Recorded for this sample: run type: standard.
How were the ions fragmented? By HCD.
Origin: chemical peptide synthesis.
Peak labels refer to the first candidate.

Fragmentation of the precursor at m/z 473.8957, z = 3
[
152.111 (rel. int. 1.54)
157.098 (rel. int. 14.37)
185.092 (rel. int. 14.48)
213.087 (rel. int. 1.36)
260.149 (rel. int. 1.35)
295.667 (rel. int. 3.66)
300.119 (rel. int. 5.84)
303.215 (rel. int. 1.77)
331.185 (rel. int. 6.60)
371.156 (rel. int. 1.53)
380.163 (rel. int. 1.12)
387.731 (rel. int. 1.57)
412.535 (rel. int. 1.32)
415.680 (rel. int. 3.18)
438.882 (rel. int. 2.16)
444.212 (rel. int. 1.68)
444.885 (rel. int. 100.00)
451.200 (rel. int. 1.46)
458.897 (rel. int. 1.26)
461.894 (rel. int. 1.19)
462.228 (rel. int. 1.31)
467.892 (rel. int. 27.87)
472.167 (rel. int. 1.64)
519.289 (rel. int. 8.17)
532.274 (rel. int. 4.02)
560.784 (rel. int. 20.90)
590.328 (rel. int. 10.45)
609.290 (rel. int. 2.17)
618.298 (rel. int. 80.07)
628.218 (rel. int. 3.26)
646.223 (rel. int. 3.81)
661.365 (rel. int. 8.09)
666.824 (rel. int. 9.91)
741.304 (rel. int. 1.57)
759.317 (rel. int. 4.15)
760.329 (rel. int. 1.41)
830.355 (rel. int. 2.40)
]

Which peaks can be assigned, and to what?
152.111 = y2++, 157.098 = a2, 185.092 = b2, 213.087 = internal PD, 260.149 = y4++, 295.667 = y5++, 300.119 = b3, 303.215 = y2, 331.185 = y6++, 387.731 = y7++, 412.535 = y12+++, 444.885 = y13+++, 467.892 = p-H2O+++, 472.167 = b5, 519.289 = y4, 532.274 = y10++, 560.784 = y11++, 590.328 = y5, 609.290 = y12-H2O++, 618.298 = y12++, 628.218 = b7-H2O, 661.365 = y6, 666.824 = y13++, 741.304 = b8-H2O, 759.317 = b8, 830.355 = b9

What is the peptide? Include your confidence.
SPDGDSSLAASERK 99%